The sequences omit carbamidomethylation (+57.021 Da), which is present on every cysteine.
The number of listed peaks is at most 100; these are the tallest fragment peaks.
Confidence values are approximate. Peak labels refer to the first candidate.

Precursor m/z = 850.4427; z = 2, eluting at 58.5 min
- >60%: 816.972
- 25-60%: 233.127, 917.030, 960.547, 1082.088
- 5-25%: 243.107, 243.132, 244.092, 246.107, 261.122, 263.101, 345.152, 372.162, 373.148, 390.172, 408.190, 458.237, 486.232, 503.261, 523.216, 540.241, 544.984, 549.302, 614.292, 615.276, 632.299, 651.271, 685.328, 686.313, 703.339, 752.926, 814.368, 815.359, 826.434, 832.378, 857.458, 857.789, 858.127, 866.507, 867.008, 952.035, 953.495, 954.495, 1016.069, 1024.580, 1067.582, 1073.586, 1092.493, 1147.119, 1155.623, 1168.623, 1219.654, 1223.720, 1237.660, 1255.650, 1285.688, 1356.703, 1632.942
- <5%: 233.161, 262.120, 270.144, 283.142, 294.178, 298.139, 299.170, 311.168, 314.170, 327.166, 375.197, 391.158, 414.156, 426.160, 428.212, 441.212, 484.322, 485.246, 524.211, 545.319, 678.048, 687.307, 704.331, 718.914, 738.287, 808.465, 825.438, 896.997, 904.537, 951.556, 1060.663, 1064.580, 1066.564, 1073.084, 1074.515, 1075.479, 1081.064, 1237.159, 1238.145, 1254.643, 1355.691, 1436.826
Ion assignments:
- 294.18: y2
- 825.44: y7
- 953.50: y8
- 1066.56: y9
- 1254.64: y11
- 1355.69: y12
- 246.11: b3
- 327.17: b4-H2O
- 428.21: b5-H2O
Top candidate: SGTVTSTLQSTLTEFK, probability 0.90
Modified residues: none | Chemical formula: C73H122N18O28 | Calculated monoisotopic mass: 1698.8676 Da | Precursor error: +1.9 ppm | Share of listed intensity explained: 4% | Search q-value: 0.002 | Protein match: Large ribosomal subunit protein uL1c (rpl1, A0T0C1)

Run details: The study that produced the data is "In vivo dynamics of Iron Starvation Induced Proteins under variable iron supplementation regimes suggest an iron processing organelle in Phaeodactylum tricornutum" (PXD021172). The sample comes from Phaeodactylum tricornutum. Sample conditions: material: cells. Digestion enzyme: trypsin. The data come from Q Exactive Plus.